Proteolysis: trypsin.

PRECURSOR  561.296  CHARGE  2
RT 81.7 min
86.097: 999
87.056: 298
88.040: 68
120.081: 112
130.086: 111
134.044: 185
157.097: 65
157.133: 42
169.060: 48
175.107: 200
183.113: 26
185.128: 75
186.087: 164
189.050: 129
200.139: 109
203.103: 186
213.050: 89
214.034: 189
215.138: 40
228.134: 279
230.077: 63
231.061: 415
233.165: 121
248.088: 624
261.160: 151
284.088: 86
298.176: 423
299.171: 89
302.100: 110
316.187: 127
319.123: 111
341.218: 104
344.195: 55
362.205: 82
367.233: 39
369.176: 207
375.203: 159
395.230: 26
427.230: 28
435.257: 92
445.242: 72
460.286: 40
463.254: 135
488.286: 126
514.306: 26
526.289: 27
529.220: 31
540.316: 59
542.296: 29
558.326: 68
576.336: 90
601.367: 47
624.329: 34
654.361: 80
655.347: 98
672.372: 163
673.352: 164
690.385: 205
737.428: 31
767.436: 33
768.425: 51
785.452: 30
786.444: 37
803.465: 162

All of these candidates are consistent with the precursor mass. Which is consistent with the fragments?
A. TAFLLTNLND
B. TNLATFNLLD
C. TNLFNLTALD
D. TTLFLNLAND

TTLFLNLAND, choice D. Looking at matched b and y ions, we get 2 for A, 1 for B, 1 for C and 9 for D.

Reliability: 99%
Identified fragments: 86.097 is imm L/I | 248.088 is y2 | 298.176 is b3-H2O | 231.061 is y2-NH3 | 87.056 is imm N | 228.134 is int. LN | 690.385 is b6 | 175.107 is a2 | 203.103 is b2 | 134.044 is y1 | 673.352 is b6-NH3 | 186.087 is int. AN | 672.372 is b6-H2O | 803.465 is b7 | 375.203 is int. FLN | 261.160 is int. LF | 463.254 is b4 | 316.187 is b3 | 488.286 is int. LFLN | 233.165 is int. LF-CO | 120.081 is imm F | 319.123 is y3 | 302.100 is y3-NH3 | 200.139 is int. LN-CO | 341.218 is int. LNL | 435.257 is a4 | 576.336 is b5 | 299.171 is int. NLA | 362.205 is int. TLF | 185.128 is int. LA | 445.242 is b4-H2O | 88.040 is imm D | 558.326 is b5-H2O | 230.077 is y2-H2O | 344.195 is int. TLF-H2O | 157.133 is int. LA-CO | 215.138 is int. TL | 786.444 is b7-NH3 | 529.220 is y5-NH3 | 785.452 is b7-H2O